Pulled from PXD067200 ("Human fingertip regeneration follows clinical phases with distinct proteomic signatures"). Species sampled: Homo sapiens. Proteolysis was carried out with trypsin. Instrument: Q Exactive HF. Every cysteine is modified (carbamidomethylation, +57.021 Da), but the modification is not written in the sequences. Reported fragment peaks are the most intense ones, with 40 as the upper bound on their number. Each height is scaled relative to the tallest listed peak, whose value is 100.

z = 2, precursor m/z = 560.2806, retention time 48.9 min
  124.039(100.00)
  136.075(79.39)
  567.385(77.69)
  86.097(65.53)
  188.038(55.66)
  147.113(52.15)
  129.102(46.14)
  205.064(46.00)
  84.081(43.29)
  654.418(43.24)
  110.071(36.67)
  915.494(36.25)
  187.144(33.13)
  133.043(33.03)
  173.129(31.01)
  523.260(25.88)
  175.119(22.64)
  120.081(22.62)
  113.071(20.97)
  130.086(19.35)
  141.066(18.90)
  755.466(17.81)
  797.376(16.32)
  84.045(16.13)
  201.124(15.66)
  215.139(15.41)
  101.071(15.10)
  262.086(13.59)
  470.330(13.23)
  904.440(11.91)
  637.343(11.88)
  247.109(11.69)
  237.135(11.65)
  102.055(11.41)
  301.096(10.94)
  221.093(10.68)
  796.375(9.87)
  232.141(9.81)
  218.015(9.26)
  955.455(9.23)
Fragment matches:
567.385 → y(5)
86.097 → immonium L/I
147.113 → y(1)
129.102 → y(1)-H2O
205.064 → b(2)
84.081 → immonium K-NH3
654.418 → y(6)
915.494 → y(8)
133.043 → immonium C(cam)
523.260 → y(9)-NH3++
130.086 → y(1)-NH3
141.066 → b(2)-CH4SO
755.466 → y(7)
470.330 → y(4)
301.096 → b(3)-CH4SO
Best match: GM[Oxidation]CTSPPLIK - 99%
Share of listed intensity explained: 48%
Bonds covered: 6 of 9
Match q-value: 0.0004
From protein: Coagulation factor XIII B chain (F13B, P05160)
Position in protein: 522-531
Taxon: Homo sapiens
Residues whose order the peaks leave open: G1-M2, P7-I9